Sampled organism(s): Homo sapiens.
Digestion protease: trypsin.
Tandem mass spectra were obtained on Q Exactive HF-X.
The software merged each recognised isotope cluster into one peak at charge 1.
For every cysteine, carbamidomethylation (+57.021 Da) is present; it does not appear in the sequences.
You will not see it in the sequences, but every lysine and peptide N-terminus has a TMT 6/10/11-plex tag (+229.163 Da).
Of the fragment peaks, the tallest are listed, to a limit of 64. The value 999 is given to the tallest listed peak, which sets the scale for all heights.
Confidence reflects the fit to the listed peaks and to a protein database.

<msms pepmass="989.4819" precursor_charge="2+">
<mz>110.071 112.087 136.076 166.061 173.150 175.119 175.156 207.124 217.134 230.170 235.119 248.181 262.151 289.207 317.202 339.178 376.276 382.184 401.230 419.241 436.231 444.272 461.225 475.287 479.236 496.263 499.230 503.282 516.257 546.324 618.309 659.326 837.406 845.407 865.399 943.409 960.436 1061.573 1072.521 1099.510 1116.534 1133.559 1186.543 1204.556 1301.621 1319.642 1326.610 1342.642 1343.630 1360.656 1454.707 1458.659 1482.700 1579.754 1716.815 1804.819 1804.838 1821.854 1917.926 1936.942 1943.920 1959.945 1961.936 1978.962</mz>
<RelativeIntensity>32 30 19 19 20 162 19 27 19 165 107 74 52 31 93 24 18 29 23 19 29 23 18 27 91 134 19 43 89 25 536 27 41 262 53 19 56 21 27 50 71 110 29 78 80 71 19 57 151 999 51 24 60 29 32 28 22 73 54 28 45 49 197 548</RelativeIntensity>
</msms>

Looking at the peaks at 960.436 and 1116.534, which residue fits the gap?
That is a gap of 156.098, so it matches arginine (R) (residue mass 156.101).

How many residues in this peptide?
13 residues in total.

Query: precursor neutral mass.
1976.949 Da. Working: subtract the proton mass 1.00728 from the m/z, then multiply by 2.

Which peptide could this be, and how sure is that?
1. SWDPFRDWYPHSR - 0.99

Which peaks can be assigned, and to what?
y1 = 175.119, y2 = 262.151, y4 = 496.263, y5 = 659.326, y6 = 845.407, y7 = 960.436, y8 = 1116.534, y10 = 1360.656, b1 = 317.202, b2 = 503.282, b3 = 618.309, b7 = 1133.559, b8 = 1319.642, b9 = 1482.700, b10 = 1579.754, b11 = 1716.815, y3-NH3 = 382.184, y4-NH3 = 479.236, y7-NH3 = 943.409, y8-NH3 = 1099.510, y10-H2O = 1342.642, y10-NH3 = 1343.630, y11-NH3 = 1458.659, b8-H2O = 1301.621, a1 = 289.207, a2 = 475.287, a9 = 1454.707, int(PH-CO) = 207.124, int(PH) = 235.119, int(PFR) = 401.230, int(DPFR) = 516.257, int(PFRDWY) = 865.399, H immonium = 110.071, R-NH3 immonium = 112.087, Y immonium = 136.076, cleaved tag = 230.170

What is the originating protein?
Heat shock protein beta-1 (HSPB1, P04792), residues 15 to 27.

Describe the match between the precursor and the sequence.
Theoretical m/z = 989.4815, thus error = +0.4 ppm.

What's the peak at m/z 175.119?
Ion y1 is the peak at m/z 175.119: the last residue (R), charge 1+.

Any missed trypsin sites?
1 missed: after R6.